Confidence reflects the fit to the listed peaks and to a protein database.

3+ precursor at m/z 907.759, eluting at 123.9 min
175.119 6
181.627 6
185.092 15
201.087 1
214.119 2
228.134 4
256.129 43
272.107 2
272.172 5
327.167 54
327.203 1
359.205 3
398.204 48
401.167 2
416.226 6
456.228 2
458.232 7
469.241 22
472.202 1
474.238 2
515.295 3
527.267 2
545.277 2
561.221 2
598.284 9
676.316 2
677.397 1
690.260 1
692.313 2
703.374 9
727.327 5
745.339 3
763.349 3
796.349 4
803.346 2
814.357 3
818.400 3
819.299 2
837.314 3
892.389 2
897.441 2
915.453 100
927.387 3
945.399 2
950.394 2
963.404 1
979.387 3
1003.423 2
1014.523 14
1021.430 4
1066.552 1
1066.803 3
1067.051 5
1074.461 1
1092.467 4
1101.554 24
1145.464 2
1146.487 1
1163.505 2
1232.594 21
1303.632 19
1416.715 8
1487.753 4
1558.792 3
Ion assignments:
915.453 y9
327.167 b4
398.204 b5
256.129 b3
1101.554 y11
469.241 b6
1232.594 y12
1303.632 y13
185.092 b2
1014.523 y10
598.284 b7
703.374 y7
1416.715 y14
458.232 y9^2
175.119 y1
416.226 y4
727.327 b8
272.172 y2
796.349 b9-H2O
1487.753 y15
228.134 a3
814.357 b9
359.205 y3
1558.792 y16
515.295 y5
927.387 b10-H2O
818.400 y8
214.119 int AAA
1145.464 b12-H2O
897.441 y9-H2O
945.399 b10
401.167 int AAEE
327.203 int AALA
201.087 int AE
Best candidate: [Acetyl]-AAAAAAEESMSMAALAMSVPDSTVGSPR [0.99]
Modifications: acetylation on the N-terminus | Molecular formula: C111H185N31O42S3 | Calculated mass: 2720.2456 Da | Matched intensity: 87% | Bonds covered: 24 of 27 | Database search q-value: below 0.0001 | Observed mass: 2720.255 Da | Residues whose order the peaks leave open: A1-A2, S11-M12, S22-T23

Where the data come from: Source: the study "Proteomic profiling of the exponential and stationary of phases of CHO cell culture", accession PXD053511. Organism of origin: Cricetulus griseus. Experimental condition: strain: CHO-K1GS (non-antibody producing); material: cell pellet; medium: CD FortiCHO with 4 mM L-glutamine; treatment: cycloheximide before harvest; dose: 100 µg/ml for 5 min; time: 96 h (exponential phase). Digestion enzyme: trypsin. How were the spectra acquired? On Orbitrap Eclipse, using HCD.